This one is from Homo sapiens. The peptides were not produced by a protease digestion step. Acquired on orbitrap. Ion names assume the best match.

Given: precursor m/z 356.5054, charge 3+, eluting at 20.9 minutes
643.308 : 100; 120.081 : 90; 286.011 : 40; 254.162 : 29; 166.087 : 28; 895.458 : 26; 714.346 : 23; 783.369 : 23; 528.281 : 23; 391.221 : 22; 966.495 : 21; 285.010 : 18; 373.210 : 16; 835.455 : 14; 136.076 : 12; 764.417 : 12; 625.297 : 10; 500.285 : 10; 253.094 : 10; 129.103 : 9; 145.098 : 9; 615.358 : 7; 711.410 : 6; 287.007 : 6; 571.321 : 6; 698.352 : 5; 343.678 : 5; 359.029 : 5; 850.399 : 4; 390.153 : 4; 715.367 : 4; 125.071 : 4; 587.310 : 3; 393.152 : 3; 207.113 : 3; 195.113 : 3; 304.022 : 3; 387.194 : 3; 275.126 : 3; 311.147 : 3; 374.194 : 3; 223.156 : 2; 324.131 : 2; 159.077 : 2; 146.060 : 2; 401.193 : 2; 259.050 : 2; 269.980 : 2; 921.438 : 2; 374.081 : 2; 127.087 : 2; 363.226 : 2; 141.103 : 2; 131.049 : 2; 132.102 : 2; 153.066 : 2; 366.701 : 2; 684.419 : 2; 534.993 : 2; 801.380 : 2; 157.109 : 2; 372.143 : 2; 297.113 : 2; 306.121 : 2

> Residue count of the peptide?
Number of residues: 9.

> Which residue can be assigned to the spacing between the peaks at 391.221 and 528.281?
Here the gap is 137.060, a match for histidine (H) with its residue mass of 137.059.

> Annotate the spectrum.
166.087 = y1, 254.162 = b2, 391.221 = b3, 528.281 = b4, 643.308 = b5, 714.346 = b6, 801.380 = b7, 401.193 = b7^2, 373.210 = b3-H2O, 374.194 = b3-NH3, 625.297 = b5-H2O, 783.369 = b7-H2O, 363.226 = a3, 500.285 = a4, 159.077 = internal AS, 253.094 = internal HD, 275.126 = internal HH, 324.131 = internal HDA, 390.153 = internal HHD, 120.081 = immonium F

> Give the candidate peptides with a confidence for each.
1. RPHHDASTF [very strong]

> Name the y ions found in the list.
y1.